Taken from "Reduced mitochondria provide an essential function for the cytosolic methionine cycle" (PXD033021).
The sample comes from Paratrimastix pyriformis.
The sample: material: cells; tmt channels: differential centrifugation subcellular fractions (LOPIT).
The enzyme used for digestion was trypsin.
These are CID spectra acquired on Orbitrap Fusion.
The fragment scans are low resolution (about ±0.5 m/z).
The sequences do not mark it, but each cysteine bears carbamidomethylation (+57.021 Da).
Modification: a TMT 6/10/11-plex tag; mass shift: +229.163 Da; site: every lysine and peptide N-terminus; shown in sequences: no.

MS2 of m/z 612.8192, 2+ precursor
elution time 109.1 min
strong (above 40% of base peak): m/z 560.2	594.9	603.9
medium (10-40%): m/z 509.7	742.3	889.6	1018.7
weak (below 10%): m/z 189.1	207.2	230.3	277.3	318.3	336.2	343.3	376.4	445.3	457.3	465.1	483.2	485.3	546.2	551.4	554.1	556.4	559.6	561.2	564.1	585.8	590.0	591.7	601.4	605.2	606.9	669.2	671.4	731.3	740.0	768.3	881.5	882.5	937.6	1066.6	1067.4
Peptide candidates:
- GVVADAFETS	99%
Elemental formula: C51[13C]4H86N11[15N]O19; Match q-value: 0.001; From protein: 40S ribosomal protein S7 (PAPYR_4824, A0ABQ8UJ93); Residues: 13-22; Organism: Paratrimastix pyriformis; Neutral mass: 1223.624 Da; Specificity: one end was not made by the enzyme
Ions assigned: y2 +TS = 207.2, y3 +E = 336.2, y4 +F = 483.2, b4 = 556.4, b5 +D = 671.4, b6 +A = 742.3, b7 +F = 889.6, b8 +E = 1018.7, precursor-18^2 = 603.9